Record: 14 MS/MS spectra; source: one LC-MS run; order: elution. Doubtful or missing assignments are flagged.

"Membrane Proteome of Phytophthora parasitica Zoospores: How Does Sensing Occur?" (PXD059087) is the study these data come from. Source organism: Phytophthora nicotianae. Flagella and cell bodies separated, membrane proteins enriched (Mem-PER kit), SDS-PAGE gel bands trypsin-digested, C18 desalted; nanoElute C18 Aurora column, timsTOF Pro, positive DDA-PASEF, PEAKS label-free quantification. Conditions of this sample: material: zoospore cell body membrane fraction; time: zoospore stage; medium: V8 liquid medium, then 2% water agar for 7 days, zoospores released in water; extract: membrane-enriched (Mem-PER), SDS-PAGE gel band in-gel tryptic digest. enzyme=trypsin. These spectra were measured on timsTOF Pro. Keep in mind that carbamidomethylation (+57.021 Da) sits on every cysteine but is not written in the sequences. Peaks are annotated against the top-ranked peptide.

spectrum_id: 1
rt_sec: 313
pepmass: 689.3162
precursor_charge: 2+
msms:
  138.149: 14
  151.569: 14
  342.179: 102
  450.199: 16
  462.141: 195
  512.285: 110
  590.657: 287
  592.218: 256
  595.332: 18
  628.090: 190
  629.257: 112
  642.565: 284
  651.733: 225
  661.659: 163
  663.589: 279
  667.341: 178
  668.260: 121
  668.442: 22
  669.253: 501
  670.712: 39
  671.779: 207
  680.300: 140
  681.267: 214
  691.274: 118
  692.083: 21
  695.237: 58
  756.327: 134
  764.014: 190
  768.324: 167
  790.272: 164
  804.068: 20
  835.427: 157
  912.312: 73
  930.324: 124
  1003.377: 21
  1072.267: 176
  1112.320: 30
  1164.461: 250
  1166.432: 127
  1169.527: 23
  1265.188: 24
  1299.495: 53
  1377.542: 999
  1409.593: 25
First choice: no peptide assigned

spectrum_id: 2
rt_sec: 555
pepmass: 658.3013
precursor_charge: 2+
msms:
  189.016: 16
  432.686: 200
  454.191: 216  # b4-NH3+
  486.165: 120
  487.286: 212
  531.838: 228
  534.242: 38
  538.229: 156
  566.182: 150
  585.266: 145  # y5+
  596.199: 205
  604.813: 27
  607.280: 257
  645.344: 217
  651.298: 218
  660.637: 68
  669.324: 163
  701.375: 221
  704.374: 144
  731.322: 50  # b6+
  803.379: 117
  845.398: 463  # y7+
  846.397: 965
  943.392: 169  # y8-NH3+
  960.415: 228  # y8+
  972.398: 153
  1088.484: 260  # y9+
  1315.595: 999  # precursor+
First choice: NIQDPYSHGER, 85%
Chemical formula: C55H82N18O20
Backbone bonds with an ion: 4 of 10
Order not shown by the fragments: N1-I2, P5-Y6, S7-R11

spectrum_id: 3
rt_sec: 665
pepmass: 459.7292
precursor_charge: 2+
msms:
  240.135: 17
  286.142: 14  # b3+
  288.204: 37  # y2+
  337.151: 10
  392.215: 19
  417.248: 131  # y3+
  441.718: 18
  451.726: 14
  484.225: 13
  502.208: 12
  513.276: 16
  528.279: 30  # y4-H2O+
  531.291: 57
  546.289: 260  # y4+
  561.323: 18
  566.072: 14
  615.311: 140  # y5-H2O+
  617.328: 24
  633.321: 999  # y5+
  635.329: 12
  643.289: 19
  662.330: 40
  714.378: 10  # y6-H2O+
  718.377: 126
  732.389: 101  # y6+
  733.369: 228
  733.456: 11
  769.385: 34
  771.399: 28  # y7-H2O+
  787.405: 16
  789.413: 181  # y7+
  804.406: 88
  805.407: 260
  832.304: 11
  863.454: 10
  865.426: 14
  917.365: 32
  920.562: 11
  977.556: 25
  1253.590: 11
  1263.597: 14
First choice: EGVSEELR, 99%
Chemical formula: C37H63N11O16
Backbone bonds with an ion: 6 of 7
Order not shown by the fragments: L7-R8

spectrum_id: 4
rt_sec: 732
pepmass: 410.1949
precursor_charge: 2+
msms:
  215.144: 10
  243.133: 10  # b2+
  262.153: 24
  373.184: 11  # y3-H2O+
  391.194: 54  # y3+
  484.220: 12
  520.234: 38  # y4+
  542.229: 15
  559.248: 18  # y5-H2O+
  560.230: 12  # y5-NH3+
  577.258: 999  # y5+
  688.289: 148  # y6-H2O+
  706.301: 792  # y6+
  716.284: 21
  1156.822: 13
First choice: LEGEDTR, 95%
Chemical formula: C32H54N10O15
Backbone bonds with an ion: 4 of 6
Order not shown by the fragments: D5-R7

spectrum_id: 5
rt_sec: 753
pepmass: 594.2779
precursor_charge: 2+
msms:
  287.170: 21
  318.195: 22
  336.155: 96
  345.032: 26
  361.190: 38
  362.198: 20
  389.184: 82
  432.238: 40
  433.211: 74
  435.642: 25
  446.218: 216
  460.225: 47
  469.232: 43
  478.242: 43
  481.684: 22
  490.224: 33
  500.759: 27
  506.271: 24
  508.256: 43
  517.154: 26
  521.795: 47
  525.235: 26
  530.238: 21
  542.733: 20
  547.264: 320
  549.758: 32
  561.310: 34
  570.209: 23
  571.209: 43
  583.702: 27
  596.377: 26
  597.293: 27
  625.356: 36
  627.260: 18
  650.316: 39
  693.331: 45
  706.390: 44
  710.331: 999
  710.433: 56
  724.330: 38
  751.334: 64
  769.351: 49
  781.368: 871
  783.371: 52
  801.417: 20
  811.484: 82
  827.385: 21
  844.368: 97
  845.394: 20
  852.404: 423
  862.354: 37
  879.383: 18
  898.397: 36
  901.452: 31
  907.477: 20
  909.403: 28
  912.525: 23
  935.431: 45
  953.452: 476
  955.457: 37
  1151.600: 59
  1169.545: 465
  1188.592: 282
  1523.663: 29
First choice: unknown

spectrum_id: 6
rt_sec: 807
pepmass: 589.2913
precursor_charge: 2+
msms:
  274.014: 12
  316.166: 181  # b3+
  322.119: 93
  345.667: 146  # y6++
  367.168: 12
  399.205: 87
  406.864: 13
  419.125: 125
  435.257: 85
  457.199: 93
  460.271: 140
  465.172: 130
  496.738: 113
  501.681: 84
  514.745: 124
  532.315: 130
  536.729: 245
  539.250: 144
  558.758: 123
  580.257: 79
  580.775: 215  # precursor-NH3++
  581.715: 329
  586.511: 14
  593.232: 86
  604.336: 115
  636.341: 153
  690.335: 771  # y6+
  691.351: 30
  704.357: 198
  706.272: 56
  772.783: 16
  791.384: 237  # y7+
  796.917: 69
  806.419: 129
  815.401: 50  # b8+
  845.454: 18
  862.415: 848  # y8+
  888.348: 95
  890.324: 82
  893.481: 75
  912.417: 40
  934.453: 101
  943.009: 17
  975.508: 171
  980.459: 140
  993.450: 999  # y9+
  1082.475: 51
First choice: ALMATPTEESK, 85%
Chemical formula: C49H84N12O19S
Backbone bonds with an ion: 5 of 10
Order not shown by the fragments: A1-L2, P6-E8, E9-K11

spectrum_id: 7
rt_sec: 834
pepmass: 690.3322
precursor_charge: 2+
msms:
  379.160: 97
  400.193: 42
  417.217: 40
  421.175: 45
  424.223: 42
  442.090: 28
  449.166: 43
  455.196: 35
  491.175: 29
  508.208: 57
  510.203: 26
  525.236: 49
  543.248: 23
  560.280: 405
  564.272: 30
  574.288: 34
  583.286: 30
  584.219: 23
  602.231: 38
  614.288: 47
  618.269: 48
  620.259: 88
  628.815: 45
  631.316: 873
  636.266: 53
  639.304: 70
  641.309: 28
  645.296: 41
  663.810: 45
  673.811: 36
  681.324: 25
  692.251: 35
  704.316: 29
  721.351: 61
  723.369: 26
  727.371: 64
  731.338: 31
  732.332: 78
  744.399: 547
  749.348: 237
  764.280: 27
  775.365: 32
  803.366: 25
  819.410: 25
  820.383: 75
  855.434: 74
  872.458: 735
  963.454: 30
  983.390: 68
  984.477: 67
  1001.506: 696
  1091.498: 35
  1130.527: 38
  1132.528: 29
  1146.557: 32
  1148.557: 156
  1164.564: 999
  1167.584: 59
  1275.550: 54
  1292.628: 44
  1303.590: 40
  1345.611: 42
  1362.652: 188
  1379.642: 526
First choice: none found

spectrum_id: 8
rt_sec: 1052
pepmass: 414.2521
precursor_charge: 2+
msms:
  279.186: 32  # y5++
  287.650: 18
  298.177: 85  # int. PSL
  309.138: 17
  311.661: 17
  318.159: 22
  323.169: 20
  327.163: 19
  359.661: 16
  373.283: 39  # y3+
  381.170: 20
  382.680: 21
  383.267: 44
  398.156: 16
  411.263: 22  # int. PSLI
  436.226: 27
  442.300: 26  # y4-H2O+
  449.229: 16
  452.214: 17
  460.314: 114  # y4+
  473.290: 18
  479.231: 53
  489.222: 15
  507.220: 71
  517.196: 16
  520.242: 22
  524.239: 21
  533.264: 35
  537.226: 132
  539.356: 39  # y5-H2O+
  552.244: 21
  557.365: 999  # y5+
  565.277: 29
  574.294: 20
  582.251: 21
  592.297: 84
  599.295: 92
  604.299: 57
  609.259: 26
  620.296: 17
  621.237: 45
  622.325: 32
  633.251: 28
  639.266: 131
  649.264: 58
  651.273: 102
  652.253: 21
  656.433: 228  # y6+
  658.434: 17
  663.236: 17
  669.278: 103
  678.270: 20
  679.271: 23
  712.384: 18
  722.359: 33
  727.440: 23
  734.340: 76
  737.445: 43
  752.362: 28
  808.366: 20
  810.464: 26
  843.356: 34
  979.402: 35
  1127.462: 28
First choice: GNVPSLIK, 70%

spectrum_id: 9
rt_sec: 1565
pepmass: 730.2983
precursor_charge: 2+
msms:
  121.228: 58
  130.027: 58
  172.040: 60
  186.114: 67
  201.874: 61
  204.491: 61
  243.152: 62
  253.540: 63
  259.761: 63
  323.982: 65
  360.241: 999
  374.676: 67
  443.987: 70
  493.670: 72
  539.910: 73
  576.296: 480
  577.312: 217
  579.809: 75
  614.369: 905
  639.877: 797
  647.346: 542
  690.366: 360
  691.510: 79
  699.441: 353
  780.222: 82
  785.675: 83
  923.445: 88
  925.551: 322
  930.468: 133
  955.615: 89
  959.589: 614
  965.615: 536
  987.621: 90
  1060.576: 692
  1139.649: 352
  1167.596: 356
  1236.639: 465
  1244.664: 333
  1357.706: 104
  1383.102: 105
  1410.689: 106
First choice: no reliable match

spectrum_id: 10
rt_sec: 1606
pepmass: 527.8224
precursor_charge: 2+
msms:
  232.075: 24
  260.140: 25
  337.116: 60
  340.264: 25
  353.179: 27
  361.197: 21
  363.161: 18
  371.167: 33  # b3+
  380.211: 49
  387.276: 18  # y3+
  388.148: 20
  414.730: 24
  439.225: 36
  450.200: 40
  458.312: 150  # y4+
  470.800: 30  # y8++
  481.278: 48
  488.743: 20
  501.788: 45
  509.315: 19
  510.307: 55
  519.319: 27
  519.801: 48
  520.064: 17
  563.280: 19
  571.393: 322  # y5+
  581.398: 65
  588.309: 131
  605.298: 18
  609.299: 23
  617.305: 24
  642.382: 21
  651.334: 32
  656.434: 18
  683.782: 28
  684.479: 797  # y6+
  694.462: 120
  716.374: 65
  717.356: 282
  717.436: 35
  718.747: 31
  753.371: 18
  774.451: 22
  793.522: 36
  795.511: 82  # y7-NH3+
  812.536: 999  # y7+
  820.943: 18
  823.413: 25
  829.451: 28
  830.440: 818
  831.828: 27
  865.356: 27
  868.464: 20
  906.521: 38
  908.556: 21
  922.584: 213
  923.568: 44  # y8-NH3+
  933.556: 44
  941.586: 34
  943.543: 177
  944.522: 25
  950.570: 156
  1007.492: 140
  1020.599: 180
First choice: NQQLLAVIR, 95%
Chemical formula: C46H83N15O13
Backbone bonds with an ion: 6 of 8
Order not shown by the fragments: V7-R9

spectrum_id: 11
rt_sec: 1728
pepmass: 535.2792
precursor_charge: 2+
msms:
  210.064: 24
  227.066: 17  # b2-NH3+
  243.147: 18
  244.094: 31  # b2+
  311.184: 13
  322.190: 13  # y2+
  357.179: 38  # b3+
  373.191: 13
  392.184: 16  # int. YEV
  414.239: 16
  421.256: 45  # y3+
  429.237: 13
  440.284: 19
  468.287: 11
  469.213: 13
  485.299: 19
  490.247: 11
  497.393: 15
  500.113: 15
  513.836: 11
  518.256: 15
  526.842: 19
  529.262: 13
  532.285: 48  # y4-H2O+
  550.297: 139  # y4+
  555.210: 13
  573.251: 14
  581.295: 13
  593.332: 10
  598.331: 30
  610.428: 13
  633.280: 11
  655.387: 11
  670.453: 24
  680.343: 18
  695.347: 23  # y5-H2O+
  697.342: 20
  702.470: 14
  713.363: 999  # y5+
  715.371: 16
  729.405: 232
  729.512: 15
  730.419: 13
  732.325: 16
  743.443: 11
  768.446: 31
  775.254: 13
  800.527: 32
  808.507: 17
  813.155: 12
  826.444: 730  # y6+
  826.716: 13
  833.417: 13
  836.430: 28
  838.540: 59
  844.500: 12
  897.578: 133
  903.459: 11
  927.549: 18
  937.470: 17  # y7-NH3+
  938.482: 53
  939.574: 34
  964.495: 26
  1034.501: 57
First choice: DQIYEVFR, 75%

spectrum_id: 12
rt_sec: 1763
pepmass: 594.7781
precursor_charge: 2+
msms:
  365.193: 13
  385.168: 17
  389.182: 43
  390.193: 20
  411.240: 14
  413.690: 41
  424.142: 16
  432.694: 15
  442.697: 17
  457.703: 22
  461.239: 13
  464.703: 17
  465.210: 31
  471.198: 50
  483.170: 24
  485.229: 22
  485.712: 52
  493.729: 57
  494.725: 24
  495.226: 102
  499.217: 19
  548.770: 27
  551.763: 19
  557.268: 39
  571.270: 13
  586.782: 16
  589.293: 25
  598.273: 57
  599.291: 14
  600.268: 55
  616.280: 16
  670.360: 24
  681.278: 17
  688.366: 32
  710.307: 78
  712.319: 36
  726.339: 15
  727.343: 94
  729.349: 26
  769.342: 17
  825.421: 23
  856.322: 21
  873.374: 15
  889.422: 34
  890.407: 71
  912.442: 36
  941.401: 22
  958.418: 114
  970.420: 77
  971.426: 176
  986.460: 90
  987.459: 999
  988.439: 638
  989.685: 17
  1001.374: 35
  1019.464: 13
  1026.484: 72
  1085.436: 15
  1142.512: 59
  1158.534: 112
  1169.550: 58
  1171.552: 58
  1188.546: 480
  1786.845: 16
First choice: not identified

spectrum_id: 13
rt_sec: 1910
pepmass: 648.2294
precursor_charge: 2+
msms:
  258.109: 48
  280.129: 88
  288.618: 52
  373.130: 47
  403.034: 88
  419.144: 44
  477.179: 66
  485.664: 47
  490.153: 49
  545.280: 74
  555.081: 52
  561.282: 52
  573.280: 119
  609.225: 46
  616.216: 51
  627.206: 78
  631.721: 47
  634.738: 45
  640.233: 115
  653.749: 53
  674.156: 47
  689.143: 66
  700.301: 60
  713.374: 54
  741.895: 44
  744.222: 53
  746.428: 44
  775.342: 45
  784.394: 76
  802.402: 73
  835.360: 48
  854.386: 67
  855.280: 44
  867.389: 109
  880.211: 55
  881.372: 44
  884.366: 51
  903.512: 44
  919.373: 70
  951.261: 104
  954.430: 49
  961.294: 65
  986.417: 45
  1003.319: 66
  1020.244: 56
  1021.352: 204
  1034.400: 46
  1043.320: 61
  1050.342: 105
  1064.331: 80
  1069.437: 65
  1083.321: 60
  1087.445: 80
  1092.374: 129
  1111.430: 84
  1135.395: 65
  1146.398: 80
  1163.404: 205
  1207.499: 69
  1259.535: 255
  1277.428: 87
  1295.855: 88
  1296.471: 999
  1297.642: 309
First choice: no confident match

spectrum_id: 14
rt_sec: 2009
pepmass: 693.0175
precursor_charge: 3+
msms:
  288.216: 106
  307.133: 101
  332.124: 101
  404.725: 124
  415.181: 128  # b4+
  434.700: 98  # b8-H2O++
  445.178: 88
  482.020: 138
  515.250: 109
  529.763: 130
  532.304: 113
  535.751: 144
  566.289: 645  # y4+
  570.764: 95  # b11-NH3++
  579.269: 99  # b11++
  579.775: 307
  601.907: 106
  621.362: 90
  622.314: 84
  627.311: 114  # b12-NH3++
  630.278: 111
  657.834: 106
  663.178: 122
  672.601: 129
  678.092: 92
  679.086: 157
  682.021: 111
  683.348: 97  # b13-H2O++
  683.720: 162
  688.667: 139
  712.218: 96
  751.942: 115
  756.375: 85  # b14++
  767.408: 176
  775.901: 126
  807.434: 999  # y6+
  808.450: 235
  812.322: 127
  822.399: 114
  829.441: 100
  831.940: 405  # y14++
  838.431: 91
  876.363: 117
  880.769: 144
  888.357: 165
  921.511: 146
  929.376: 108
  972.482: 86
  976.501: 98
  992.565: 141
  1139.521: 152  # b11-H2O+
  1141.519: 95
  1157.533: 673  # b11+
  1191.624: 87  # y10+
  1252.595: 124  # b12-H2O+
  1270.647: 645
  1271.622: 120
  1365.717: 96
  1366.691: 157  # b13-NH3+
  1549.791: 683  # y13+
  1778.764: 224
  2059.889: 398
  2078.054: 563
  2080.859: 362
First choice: EGDLLDDKEAAILQYDIR, 90%
Chemical formula: C90H145N23O33
Backbone bonds with an ion: 6 of 17
Order not shown by the fragments: E1-L4, D6-K8, E9-A11, L13-Q14, Y15-R18